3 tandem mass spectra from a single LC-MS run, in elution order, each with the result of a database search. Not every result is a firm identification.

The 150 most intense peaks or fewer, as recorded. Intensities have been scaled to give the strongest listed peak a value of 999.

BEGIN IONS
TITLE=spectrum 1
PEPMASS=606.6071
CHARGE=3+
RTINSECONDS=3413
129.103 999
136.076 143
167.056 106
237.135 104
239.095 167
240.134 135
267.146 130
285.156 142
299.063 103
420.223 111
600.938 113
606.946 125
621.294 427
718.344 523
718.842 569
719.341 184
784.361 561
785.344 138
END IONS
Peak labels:
718.842: y13^2+ 13C
784.361: y7
718.344: y13^2+
621.294: y6
719.341: y13^2+ 13C2
136.076: immonium Y
285.156: b3-98
240.134: b5-98^2+
600.938: precursor-17^3+
420.223: y4
Peptide call: KSS(+79.97)PPAEEKYSNSGTR
Assignment confidence: 0.75
Not ruled out: KS(+79.97)SPPAEEKYSNSGTR (confidence 0.10)
Protein match: WW domain-containing protein (wac-1.1, A0A5S9MND1)
Taxon: Caenorhabditis elegans

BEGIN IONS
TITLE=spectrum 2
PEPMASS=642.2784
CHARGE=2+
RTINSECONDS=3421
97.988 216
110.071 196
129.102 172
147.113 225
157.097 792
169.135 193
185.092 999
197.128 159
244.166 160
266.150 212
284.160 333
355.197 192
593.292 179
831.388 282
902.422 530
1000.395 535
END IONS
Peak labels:
185.092: b2
157.097: a2
1000.395: y10
902.422: y10-98
284.160: b3
831.388: y9-98
147.113: y1
266.150: b3-18
169.135: int(PV-28)
355.197: b4
593.292: precursor-98^2+
129.102: y1-18
244.166: y2
197.128: int(PV)
Peptide call: SPVASSSADAS(+79.97)PK
Assignment confidence: 0.55
Not ruled out: SPVASS(+79.97)SADASPK (confidence 0.15); SPVASSS(+79.97)ADASPK (confidence 0.15); SPVAS(+79.97)SSADASPK (confidence 0.05)
Protein match: HMG (hmg-11, G5EEL9)
Taxon: Caenorhabditis elegans

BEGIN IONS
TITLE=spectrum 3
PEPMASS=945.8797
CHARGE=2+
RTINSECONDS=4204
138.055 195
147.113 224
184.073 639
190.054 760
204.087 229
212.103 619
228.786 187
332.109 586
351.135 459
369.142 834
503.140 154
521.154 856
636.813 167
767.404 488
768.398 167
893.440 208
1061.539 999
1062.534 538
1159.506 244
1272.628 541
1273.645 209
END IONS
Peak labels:
1061.539: y11-98
521.154: b4
190.054: b1
212.103: int(PN)
332.109: int(DDT)
1272.628: y13-98
1062.534: y11-98 13C
767.404: y7
1159.506: y11
147.113: y1
893.440: y9-98
503.140: b4-18
Peptide call: (+42.01)-M(+15.99)DDTPNPAGS(+79.97)PHDASIK
Assignment confidence: 0.90
Not ruled out: none in contention
Explained intensity: 67%
Protein match: Transcription factor egl-13 (egl-13, Q23045)
Taxon: Caenorhabditis elegans
Order taken from the database: D2-T4, P5-N6, P7-S10, P11-I16

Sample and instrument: Taxon: Caenorhabditis elegans. Digestion enzyme: trypsin. Fragmentation was carried out by HCD, with Q Exactive HF as the instrument.